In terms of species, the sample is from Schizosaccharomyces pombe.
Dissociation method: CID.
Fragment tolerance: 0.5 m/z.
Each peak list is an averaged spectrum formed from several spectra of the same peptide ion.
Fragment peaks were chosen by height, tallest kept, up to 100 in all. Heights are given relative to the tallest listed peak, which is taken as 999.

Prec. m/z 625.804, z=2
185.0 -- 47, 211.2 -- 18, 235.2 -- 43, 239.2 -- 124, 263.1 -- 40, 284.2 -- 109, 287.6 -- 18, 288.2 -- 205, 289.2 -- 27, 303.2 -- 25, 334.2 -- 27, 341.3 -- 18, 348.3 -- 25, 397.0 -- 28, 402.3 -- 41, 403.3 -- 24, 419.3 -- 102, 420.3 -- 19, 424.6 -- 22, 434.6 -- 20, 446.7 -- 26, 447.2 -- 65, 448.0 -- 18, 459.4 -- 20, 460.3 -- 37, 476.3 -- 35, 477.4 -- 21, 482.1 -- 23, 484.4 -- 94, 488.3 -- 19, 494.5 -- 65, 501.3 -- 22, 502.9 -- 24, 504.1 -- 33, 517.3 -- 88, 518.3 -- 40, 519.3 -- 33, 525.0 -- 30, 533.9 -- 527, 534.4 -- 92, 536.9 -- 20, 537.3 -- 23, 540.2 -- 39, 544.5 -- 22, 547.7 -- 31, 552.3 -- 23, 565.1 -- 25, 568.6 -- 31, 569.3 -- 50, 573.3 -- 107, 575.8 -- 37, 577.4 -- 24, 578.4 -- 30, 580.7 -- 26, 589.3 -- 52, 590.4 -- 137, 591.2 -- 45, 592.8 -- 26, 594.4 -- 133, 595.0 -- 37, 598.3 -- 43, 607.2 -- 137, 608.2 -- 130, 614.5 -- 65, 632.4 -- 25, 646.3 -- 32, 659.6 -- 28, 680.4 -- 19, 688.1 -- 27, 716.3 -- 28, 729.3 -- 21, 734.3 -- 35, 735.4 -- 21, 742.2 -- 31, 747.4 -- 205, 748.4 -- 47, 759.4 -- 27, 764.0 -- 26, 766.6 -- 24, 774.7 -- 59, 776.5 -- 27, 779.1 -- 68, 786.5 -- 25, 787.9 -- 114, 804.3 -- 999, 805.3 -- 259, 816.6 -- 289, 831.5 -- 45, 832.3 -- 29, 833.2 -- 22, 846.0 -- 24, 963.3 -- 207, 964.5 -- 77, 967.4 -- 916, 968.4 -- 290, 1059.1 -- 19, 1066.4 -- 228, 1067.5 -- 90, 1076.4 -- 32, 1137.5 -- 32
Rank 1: IAVYGDDNDLR
Probability correct: 99%
Modified residues: none | Matched intensity: 58% | Cleavages seen: 8 of 10 | Source protein: Glutamine synthetase (gln1, Q09179) | Residues: 286-296
Marked peaks: b3+ 284.2 | y2+ 288.2 | a4+ 419.3 | b4+ 447.2 | a5+ 476.3 | y8++ 484.4 | y4+ 517.3 | y4+ isotope 518.3 | y9++ 533.9 | b7-H2O+ 716.3 | y6-H2O+ 729.3 | b7+ 734.3 | b7+ isotope 735.4 | y6+ 747.4 | y6+ isotope 748.4 | y7+ 804.3 | y7+ isotope 805.3 | b9+ 963.3 | y8+ 967.4 | y8+ isotope 968.4 | y9+ 1066.4 | y9+ isotope 1067.5 | b10+ 1076.4 | y10+ 1137.5